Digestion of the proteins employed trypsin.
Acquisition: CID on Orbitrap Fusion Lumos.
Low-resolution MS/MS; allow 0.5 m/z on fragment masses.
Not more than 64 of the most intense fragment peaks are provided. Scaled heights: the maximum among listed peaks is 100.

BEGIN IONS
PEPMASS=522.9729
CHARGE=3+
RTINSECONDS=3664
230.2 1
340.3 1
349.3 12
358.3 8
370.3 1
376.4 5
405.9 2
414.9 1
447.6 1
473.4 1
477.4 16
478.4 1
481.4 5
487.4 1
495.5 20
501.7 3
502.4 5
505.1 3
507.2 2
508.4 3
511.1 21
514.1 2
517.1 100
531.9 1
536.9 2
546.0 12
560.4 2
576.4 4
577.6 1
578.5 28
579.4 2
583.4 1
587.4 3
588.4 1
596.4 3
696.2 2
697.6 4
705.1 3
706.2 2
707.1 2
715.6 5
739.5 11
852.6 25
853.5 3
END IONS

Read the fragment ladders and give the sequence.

Precursor at m/z 522.9729 and 3+, hence neutral mass 1565.897 Da.

y ladder as read from the C-terminus, with water plus a proton (19.018) as the base:
y1 376.4: +357.4 = K(+229.16)
y2 477.4: +101.0 = T
y3 578.5: +101.1 = T
y4 715.6: +137.1 = H
From: last y ion; to: whole peptide (MH+); difference: 851.3 = a gap, not read here

For the b series, read from the N-terminus and start from a proton (1.007):
b ion 576.4: +575.4 = a gap (could be C(+57.02) + W, after taking off the terminal +229.16, in either order)
b ion 739.5: +163.1 = Y
b ion 852.6: +113.1 = L/I

From these steps alone: [gap 575.4]YLHTTK(tmt). L = Leu or Ile.

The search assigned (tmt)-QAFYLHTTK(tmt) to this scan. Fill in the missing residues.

575.4: (tmt)-QAF, 575.327 by calculation
Its calculated mass is 1565.897 Da, and the precursor gives 1565.897.

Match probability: 99%
Assigned peaks: 517.1 prec-H2O 3+, 578.5 y3, 852.6 b5, 495.5 b6 2+, 477.4 y2, 546.0 b7 2+, 349.3 y4-H2O 2+, 739.5 b4, 376.4 y1, 715.6 y4, 576.4 b3, 587.4 b8-H2O 2+, 853.5 b5 isotope, 405.9 y5-H2O 2+, 579.4 y3 isotope, 577.6 b3 isotope, 478.4 y2 isotope